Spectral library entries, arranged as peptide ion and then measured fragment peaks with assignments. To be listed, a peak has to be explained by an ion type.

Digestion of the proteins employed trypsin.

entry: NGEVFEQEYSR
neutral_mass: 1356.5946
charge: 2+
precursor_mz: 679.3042
301.11 (100.0) b(3)
958.42 (98.5) y(7)
172.07 (76.0) b(2)
1057.49 (52.6) y(8)
811.36 (45.8) y(6)
175.12 (39.6) y(1)
682.31 (35.4) y(5)
284.09 (24.6) b(3)-17
120.08 (21.4) imm(F)
136.08 (19.8) imm(Y)
425.21 (19.3) y(3)
554.26 (14.0) y(4)
144.08 (13.2) a(2)
283.11 (11.6) b(3)-18
262.15 (11.4) y(2)
155.05 (10.9) b(2)-17
793.35 (10.0) y(6)-18
187.07 (9.4) internal GE
1186.53 (8.0) y(9)
400.18 (7.9) b(4)
Est. probability: 99%

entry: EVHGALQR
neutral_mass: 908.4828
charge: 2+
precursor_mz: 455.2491
544.32 (100.0) y(5)
341.19 (88.8) y(6)^2+
175.12 (29.8) y(1)
681.38 (27.3) y(6)
201.12 (27.1) a(2)
348.17 (17.9) b(3)-18
487.30 (13.8) y(4)
446.25 (11.1) prec-18^2+
195.09 (10.5) internal HG
366.18 (9.9) b(3)
286.15 (9.1) y(2)-17
416.26 (8.0) y(3)
242.15 (6.4) internal LQ
303.18 (5.4) y(2)
476.22 (5.1) b(5)-18
527.30 (5.0) y(5)-17
405.19 (4.5) b(4)-18
664.36 (4.4) y(6)-17
237.13 (4.0) internal VH
158.09 (4.0) y(1)-17
Est. probability: 99%

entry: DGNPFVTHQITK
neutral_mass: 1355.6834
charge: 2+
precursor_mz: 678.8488
535.80 (100.0) y(9)^2+
727.41 (86.3) y(6)
826.48 (78.5) y(7)
287.10 (77.5) b(3)
217.13 (72.3) internal PF-28
245.13 (62.8) internal PF
248.16 (50.5) y(2)
129.10 (48.0) y(1)-18
1070.59 (44.3) y(9)
173.06 (39.0) b(2)
367.17 (35.5) internal THQ
626.36 (33.8) y(5)
514.19 (30.8) b(5)-17
489.30 (29.8) y(4)
147.11 (29.1) y(1)
710.36 (28.7) internal PFVTHQ
269.09 (27.0) b(3)-18
472.28 (24.0) y(4)-17
130.09 (23.8) y(1)-17
120.08 (23.2) imm(F)
259.10 (22.8) a(3)
480.26 (21.8) internal THQI
145.06 (18.3) a(2)
Est. probability: 99%